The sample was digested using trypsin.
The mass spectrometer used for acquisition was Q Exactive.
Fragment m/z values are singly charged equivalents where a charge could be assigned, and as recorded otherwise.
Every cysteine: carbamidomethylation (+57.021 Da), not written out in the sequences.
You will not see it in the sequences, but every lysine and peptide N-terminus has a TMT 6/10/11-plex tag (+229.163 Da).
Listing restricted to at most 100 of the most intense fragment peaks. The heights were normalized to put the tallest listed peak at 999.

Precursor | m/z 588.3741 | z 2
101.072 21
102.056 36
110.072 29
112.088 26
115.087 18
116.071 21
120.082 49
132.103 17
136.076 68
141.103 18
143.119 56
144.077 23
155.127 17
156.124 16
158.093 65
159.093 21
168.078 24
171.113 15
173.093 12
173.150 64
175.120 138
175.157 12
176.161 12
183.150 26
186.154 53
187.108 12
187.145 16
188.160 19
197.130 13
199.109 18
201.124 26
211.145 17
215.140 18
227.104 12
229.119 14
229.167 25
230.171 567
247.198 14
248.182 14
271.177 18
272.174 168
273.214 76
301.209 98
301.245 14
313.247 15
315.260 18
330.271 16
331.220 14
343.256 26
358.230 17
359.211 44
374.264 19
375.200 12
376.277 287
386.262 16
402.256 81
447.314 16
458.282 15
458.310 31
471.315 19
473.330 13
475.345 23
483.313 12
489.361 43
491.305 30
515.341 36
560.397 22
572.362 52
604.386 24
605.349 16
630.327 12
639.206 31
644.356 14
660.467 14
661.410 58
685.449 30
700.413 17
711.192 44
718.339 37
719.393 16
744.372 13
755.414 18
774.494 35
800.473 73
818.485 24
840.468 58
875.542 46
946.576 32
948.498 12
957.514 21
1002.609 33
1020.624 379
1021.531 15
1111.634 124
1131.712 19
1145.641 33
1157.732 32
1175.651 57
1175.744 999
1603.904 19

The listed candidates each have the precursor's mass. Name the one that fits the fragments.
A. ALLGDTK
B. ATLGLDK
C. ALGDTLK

Option B.

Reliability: very high, 99%
Peak identities: 230.171 [whole tag]; 273.214 [a1]; 301.209 [b1]; 374.264 [a2]; 376.277 [y1]; 402.256 [b2]; 491.305 [y2]; 515.341 [b3]; 572.362 [b4]; 604.386 [y3]; 661.410 [y4]; 685.449 [b5]; 774.494 [y5]; 800.473 [b6]; 875.542 [y6]; 1175.744 [prec]